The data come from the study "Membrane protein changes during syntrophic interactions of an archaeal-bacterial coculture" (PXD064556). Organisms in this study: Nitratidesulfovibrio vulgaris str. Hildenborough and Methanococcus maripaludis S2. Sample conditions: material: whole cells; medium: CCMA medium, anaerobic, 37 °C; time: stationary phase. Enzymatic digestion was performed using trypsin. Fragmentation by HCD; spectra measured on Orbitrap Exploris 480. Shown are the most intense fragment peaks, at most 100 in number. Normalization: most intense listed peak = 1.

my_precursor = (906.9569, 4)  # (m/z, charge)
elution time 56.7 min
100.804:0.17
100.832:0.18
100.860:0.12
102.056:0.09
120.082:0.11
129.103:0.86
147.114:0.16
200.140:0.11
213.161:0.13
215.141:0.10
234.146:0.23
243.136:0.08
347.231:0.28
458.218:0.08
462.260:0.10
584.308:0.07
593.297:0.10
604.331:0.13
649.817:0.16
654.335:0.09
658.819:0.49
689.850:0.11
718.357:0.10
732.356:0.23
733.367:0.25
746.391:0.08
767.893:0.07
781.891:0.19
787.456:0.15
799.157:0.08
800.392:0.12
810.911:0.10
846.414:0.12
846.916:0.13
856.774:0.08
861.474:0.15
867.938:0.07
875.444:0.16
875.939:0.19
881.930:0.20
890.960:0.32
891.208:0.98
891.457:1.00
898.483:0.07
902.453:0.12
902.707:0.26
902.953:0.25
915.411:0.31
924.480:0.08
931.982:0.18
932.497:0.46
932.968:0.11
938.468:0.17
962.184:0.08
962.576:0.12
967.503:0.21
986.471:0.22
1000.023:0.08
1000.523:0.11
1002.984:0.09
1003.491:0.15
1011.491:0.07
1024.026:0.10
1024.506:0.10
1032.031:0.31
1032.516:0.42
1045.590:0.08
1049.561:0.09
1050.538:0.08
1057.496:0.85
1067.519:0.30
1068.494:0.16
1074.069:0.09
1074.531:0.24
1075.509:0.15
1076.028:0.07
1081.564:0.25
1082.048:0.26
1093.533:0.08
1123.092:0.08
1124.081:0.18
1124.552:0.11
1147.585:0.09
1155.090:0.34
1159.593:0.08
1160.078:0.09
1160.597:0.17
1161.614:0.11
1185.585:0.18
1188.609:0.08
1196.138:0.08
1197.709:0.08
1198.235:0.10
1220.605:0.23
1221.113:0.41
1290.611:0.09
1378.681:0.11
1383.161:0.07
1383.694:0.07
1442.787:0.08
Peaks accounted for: 147.114 (y(1) +K) | 234.146 (y(2) +S) | 347.231 (y(3) +L) | 462.260 (y(4) +D) | 604.331 (y(6) +AA) | 733.367 (y(7) +E) | 861.474 (y(8) +K) | 932.497 (y(9) +A) | 1045.590 (y(10) +I) | 1160.597 (y(11) +D) | 654.335 (y(12)^2+ +M(+15.99)) | 1378.681 (y(13) +A) | 689.850 (y(13)^2+) | 746.391 (y(14)^2+ +I) | 810.911 (y(15)^2+ +E) | 875.444 (y(16)^2+ +E) | 931.982 (y(17)^2+ +L) | 967.503 (y(18)^2+ +A) | 1032.031 (y(19)^2+ +E) | 1081.564 (y(20)^2+ +V) | 1155.090 (y(21)^2+ +F) | 1220.605 (y(22)^2+ +M) | 856.774 (y(23)^3+ +K) | 584.308 (b(6)) | 800.392 (b(8) +SE) | 915.411 (b(9) +D) | 458.218 (b(9)^2+) | 986.471 (b(10) +A) | 1057.496 (b(11) +A) | 1185.585 (b(12) +K) | 593.297 (b(12)^2+) | 658.819 (b(13)^2+ +M) | 732.356 (b(14)^2+ +F) | 781.891 (b(15)^2+ +V) | 846.414 (b(16)^2+ +E) | 881.930 (b(17)^2+ +A) | 938.468 (b(18)^2+ +L) | 1002.984 (b(19)^2+ +E) | 1067.519 (b(20)^2+ +E) | 1159.593 (b(22)^2+ +IA) | 1290.611 (b(24)^2+ +M(+15.99)D) | 1093.533 (b(31)^3+) | 129.103 (y(1)-H2O) | 1000.023 (y(19)-CH4SO^2+) | 1049.561 (y(20)-CH4SO^2+) | 1123.092 (y(21)-CH4SO^2+) | 1188.609 (y(22)-CH4SO^2+) | 649.817 (b(13)-H2O^2+) | 890.960 (prec-CH4SO^4+) | 902.453 (prec-H2O^4+) | 902.707 (prec-NH3^4+) | 200.140 (int. AK) | 215.141 (int. LE-CO) | 243.136 (int. LE) | 102.056 (imm E) | 120.082 (imm F) | 846.916 (b(16)^2+ M+1) | 875.939 (y(16)^2+ M+1) | 891.208 (prec-CH4SO^4+ M+1) | 891.457 (prec-CH4SO^4+ M+2) | 902.953 (prec-NH3^4+ M+1) | 1000.523 (y(19)-CH4SO^2+ M+1) | 1003.491 (b(19)^2+ M+1) | 1221.113 (y(22)^2+ M+1)
Best candidate: AGAERVSEDAAKMFVEALEEIAM(+15.99)DIAKEAADLSK 0.99
PTMs: oxidation on M23
Chemical formula: C154H254N40O56S2
Calculated mass: 3623.7699 Da
Precursor mass error: +7.9 ppm
Taxon: Methanococcus maripaludis
Neutral mass: 3623.798 Da
Stretches of unproven order: A1-V6, S7-E8